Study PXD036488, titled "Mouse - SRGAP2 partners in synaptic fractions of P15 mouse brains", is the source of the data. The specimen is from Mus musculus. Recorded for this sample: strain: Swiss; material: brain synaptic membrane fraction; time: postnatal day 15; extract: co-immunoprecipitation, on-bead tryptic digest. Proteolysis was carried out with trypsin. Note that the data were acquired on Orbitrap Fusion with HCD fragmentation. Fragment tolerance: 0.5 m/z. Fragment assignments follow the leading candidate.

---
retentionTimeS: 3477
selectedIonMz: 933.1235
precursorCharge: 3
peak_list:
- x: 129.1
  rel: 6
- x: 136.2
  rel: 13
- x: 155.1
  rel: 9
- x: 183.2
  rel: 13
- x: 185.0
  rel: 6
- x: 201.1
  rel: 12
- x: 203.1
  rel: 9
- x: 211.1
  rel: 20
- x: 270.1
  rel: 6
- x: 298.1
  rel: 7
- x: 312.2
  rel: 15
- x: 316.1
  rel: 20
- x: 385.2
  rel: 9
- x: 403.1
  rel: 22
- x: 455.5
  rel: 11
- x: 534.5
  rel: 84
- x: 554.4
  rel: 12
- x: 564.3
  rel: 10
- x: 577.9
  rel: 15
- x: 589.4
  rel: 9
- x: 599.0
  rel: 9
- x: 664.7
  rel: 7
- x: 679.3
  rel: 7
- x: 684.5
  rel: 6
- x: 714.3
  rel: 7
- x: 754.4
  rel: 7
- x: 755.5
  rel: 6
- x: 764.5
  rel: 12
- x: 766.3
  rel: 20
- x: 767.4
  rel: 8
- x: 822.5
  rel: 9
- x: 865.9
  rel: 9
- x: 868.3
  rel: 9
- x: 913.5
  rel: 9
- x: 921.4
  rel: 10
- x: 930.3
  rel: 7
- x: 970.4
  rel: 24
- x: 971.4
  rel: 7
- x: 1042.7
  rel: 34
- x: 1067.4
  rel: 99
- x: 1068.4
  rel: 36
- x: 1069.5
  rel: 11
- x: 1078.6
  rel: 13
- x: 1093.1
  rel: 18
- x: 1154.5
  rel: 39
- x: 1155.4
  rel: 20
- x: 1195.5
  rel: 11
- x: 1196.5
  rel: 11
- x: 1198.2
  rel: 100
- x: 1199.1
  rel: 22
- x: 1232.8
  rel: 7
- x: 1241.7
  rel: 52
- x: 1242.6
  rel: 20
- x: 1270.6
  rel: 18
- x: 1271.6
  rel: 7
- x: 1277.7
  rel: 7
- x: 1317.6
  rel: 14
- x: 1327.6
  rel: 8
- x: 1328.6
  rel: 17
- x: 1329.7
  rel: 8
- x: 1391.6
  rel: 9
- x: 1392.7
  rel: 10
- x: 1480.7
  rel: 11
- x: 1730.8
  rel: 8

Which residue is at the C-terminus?
K (lysine).

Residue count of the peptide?
Length: 27 residues.

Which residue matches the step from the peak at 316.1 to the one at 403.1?
The residue matching the gap of 87.0 is serine (S), residue mass 87.0.

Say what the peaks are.
y6 at 564.3 | y7 at 679.3 | y8 at 766.3 | y9 at 913.5 | y10 at 970.4 | y11 at 1067.4 | y11++ at 534.5 | y12 at 1154.5 | y12++ at 577.9 | y13 at 1317.6 | y15++ at 764.5 | y20++ at 1042.7 | y21++ at 1093.1 | y23++ at 1198.2 | y24++ at 1241.7 | b2 at 203.1 | b3 at 316.1 | b4 at 403.1 | b7 at 714.3 | b12 at 1270.6 | b13++ at 684.5 | b14 at 1480.7 | b15++ at 822.5 | b16 at 1730.8 | y1-H2O at 129.1 | y2-NH3 at 201.1 | y24-H2O++ at 1232.8 | b2-H2O at 185.0 | b3-H2O at 298.1 | b4-H2O at 385.2 | b10-H2O at 1078.6 | b16++ or y25+++ at 865.9 | y8 iso1 at 767.4 | y10 iso1 at 971.4 | y11 iso1 at 1068.4 | y12 iso1 at 1155.4 | b12 iso1 at 1271.6

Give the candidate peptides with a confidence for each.
1. SDISPLTPRESSPLYSPGFSDSTSAAK	secure

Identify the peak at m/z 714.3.
The peak at m/z 714.3 is the ion b7, which here means the first 7 residues (SDISPLT), charge 1+.